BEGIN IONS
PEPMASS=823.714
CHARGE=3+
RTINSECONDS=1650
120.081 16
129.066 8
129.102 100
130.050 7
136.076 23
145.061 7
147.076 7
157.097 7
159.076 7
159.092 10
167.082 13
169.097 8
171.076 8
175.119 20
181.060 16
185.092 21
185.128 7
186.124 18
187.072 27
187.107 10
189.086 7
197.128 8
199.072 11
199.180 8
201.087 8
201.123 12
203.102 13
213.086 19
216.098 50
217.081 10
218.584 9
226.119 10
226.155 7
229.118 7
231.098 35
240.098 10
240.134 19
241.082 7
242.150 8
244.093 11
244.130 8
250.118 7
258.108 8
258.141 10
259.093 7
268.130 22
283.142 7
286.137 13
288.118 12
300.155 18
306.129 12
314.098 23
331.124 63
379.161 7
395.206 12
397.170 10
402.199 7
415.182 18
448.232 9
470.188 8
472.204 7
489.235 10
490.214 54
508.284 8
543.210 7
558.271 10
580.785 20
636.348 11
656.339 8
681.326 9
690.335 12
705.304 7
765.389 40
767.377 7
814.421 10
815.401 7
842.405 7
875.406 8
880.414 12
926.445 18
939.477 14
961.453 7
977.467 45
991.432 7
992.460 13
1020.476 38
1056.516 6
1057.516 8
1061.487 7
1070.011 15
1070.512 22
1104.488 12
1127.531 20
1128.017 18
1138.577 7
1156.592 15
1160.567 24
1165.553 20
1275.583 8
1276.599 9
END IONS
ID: SQDVGMGTSRDAVSTPDEQIGYR (prob. 99%)
Molecular formula: C100H161N31O40S | Calculated mass: 2468.1238 Da | Share of listed intensity explained: 32% | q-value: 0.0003 | Order taken from the database: S1-Q2, G5-M6, G7-V13, S14-T15, G21-Y22
Fragment matches: {"imm Y": 136.076, "y1+": 175.119, "b2-NH3+": 199.072, "b2+": 216.098, "b3-NH3+": 314.098, "b3+": 331.124, "y3+": 395.206, "b5-NH3+": 470.188, "y8++": 489.235, "y4+": 508.284, "y5+": 636.348, "y6+": 765.389, "y7+": 880.414, "y17++": 926.445, "y8+": 977.467, "y19++": 1020.476, "y9-NH3+": 1061.487, "y20++": 1070.011, "y20++ isotope": 1070.512, "y21++": 1127.531, "y10+": 1165.553}

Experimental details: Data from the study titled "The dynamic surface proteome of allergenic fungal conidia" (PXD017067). Conditions of this sample: organism: Alternaria alternata; material: resting conidia. Protease used: trypsin. The instrument used was Q Exactive.